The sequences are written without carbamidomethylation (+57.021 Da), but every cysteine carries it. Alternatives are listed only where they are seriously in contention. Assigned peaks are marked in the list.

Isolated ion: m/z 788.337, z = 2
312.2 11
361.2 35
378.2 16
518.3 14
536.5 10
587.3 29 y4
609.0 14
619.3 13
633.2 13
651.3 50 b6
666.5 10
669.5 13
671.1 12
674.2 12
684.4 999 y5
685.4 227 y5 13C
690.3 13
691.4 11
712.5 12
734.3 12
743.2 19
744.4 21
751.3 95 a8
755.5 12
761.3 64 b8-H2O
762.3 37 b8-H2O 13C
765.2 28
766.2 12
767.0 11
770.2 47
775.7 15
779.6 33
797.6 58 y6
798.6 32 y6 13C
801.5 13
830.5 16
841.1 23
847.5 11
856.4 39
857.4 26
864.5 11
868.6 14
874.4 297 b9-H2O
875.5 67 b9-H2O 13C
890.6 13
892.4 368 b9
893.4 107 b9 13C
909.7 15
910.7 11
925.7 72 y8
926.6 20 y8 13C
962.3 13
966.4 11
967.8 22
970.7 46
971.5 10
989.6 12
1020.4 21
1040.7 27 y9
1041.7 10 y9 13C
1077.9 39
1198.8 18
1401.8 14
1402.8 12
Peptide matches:
1) CGCGTDGALPPEWR 99%
Modifications: only the fixed ones
Formula: C65H98N20O22S2
Calculated monoisotopic mass: 1574.6606 Da
Matched intensity: 75%
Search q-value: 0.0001
Protein match: Manganese/iron superoxide dismutase C-terminal domain-containing protein (Tb04.26G5.610, Q585I1)
Protein positions: 106-119
Order taken from the database: C1-T5, G7-A8, P11-R14

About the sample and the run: The sample was taken from Trypanosoma brucei brucei TREU927. Sample conditions: strain: TREU927; material: affinity-purified mitoribosomal small subunit assembly intermediate. Protein cleavage by trypsin. Instrument for these spectra: LTQ Orbitrap Elite. Expect fragment mass errors of up to 0.5 m/z.